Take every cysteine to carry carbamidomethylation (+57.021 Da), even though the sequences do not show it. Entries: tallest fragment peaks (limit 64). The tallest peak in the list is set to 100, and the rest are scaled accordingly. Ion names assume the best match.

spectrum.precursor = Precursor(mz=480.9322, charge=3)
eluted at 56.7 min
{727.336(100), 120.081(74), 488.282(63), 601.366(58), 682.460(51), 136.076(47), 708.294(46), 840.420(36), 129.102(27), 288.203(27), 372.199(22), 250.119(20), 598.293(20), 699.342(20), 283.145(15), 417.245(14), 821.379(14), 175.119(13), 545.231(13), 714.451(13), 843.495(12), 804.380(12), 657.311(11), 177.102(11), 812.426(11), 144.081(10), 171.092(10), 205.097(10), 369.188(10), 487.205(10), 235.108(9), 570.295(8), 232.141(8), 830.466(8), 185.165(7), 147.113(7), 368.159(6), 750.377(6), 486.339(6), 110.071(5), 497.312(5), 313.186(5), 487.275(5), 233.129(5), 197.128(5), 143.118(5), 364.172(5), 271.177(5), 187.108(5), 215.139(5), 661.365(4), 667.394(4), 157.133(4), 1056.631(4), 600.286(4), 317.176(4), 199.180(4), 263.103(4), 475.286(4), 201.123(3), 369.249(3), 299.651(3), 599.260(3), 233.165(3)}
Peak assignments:
175.12  y1
271.18  y2-NH3
288.20  y2
299.65  b5²⁺
364.17  b6²⁺
372.20  b3
417.25  y3
488.28  y4
598.29  b5
601.37  y5
699.34  a6
714.45  y6
727.34  b6
812.43  a7
840.42  b7
843.50  y7
Sequences that fit: {"SRQPEEILAEIR": "very strong"}
Modified residues: none | Molecular formula: C61H105N19O21 | Error: +1.1 ppm | Share of listed intensity explained: 43% | Bonds covered: 8 of 11 | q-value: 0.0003

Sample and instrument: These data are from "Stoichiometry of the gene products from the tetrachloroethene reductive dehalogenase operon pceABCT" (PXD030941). Proteolysis was carried out with trypsin. Tandem mass spectra were obtained on Orbitrap Exploris 480.